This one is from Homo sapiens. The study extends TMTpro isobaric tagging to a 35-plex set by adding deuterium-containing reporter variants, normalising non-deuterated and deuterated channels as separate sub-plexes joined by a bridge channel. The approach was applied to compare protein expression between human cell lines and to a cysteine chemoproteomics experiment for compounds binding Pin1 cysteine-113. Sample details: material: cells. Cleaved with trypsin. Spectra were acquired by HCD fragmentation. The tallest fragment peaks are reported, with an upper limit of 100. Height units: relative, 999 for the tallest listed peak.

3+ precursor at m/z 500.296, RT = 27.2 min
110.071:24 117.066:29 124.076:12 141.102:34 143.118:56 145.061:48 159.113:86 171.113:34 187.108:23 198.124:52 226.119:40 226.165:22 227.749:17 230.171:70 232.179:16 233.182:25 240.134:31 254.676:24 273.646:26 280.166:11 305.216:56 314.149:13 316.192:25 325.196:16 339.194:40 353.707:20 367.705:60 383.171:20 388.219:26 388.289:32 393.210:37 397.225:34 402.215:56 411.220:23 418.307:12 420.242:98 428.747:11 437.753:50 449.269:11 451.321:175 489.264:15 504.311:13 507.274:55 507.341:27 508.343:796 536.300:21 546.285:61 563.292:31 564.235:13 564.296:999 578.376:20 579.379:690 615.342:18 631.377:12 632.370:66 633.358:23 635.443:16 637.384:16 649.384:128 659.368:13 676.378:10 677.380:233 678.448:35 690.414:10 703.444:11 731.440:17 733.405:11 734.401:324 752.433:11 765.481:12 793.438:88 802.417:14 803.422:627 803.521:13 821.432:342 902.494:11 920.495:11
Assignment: [TMTpro]-DSGIGSVAGK[TMTpro] - 0.99
PTMs: a TMTpro tag on the N-terminus and a TMTpro tag on K10; Formula: C52[13C]14H113N13[15N]4O21; Calculated mass: 1497.8648 Da; Matched intensity: 81%; Backbone bonds with an ion: 9 of 9; Species: Homo sapiens; Precursor neutral mass: 1497.866 Da
Fragment assignments: y1 451.321, y1++ 226.165, y2 508.343, y2++ 254.676, y3 579.379, y4 678.448, y5 765.481, b1 420.242, b2 507.274, b3 564.296, b4 677.380, b5 734.401, b6 821.432, b7 920.495, b2-H2O 489.264, b3-H2O 546.285, b4-H2O 659.368, b6-H2O 803.422, b7-H2O 902.494, a3 536.300, a4 649.384, a6 793.438, int SG-CO 117.066, int GI-CO 143.118, int SG 145.061, int SV-CO 159.113, int GI 171.113, int SV 187.108, tag ion 305.216